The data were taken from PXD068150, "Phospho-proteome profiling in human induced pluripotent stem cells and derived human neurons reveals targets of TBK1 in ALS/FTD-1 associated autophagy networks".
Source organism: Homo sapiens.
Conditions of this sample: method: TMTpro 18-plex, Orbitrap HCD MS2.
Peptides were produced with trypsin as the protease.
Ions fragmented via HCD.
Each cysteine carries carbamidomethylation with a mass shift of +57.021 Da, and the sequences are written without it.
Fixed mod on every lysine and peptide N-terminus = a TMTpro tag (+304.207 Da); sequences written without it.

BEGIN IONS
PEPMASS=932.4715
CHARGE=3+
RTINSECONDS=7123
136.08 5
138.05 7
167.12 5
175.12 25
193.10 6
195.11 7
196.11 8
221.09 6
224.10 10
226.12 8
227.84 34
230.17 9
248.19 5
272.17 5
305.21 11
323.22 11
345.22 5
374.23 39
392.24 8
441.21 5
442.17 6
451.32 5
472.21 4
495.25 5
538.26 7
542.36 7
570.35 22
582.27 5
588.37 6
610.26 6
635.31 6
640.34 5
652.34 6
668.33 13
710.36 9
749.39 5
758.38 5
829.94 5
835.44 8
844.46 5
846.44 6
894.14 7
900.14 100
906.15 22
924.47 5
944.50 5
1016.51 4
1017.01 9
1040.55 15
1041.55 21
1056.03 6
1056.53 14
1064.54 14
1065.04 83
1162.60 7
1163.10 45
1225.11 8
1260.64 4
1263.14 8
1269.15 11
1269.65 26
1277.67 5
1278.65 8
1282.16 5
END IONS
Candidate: S[Phospho]PVPPSCPAPQPRPPPPPPPGER
Confidence: very likely, 90%
Modifications: phosphorylation on S1
Chemical formula: C116[13C]7H193N32[15N]2O36PS
Error: -0.9 ppm
Bond coverage: 7 of 22
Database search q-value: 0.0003
Protein match: TANK-binding kinase 1-binding protein 1 (TBKBP1, A7MCY6)
Residues: 415-437
Species: Homo sapiens
Neutral mass: 2794.393 Da
Order not shown by the fragments: P2-V3, P4-R13, P18-E22
Peaks accounted for:
ion	m/z
y1	175.12
y6	652.34
y7	749.39
y8	846.44
y10	1040.55
y20++	1064.54
y22++	1162.60
b1	472.21
b3	668.33
y4-NH3	441.21
y5-NH3	538.26
y6-NH3	635.31
y16-NH3++	835.44
y20-NH3++	1056.03
b3-H3PO4	570.35
a3	640.34
tag ion	305.21
y20-NH3++ isotope	1056.53